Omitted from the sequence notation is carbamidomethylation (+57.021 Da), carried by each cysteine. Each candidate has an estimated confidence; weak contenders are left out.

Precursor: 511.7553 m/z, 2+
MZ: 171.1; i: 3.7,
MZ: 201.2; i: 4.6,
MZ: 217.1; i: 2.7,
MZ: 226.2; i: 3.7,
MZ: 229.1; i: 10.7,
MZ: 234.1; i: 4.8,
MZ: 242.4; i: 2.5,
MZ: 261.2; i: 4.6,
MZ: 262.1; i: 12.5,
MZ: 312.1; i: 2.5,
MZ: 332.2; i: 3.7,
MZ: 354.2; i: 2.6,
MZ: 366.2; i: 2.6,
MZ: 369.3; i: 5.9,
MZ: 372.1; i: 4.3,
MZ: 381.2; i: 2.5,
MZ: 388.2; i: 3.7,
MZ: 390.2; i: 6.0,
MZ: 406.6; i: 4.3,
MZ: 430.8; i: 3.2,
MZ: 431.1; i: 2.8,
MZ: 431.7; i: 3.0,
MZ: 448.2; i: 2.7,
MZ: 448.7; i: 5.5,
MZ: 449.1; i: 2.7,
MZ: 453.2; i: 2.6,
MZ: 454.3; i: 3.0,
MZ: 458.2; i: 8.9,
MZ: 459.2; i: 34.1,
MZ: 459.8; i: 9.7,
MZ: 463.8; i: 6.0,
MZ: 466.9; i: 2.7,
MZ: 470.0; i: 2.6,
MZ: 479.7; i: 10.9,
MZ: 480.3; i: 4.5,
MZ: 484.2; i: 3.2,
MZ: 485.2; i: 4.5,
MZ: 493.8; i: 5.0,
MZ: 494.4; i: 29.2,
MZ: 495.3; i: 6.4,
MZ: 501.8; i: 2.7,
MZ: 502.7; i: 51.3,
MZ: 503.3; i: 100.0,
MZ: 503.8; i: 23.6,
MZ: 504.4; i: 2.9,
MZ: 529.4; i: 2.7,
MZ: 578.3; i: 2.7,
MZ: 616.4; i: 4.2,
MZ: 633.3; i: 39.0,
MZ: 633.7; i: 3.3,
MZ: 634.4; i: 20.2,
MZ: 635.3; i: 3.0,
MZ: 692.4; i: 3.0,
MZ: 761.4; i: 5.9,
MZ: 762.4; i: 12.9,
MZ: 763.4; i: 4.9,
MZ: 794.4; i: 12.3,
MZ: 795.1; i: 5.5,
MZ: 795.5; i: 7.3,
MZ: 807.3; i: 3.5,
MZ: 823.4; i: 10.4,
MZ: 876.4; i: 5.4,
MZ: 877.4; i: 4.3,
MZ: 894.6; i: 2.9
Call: CTKPGFANK
Posterior probability: 99%
PTMs: only the fixed ones
Formula: C44H71N13O13S
Mass error: -5.3 ppm
From protein: ShK domain-containing protein (AB1Y20_021899, A0AB34JGU2)
Location: 77-85
Species: Prymnesium parvum
Precursor neutral mass: 1021.496 Da
Stretches of unproven order: C1-T2, P4-F6
Marked peaks:
| m/z | ion |
|---|---|
| 234.1 | a2 |
| 261.2 | y2 |
| 262.1 | b2 |
| 332.2 | y3 |
| 372.1 | b3-H2O |
| 390.2 | b3 |
| 502.7 | precursor-H2O^2 |
| 633.3 | y6 |
| 761.4 | y7 |
| 762.4 | b7 |
| 763.4 | b7 isotope |
| 876.4 | b8 |

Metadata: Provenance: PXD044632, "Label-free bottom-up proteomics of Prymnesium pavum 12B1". The sample is from Prymnesium parvum. Sample details: strain: 12B1; material: lyophilized cell pellet; extract: tryptic peptides (urea/SDS lysate). Enzymatic digestion was performed using trypsin. The instrument in this experiment was Orbitrap Fusion; ions were fragmented by CID. Fragments were measured at unit resolution, so match them within 0.5 m/z.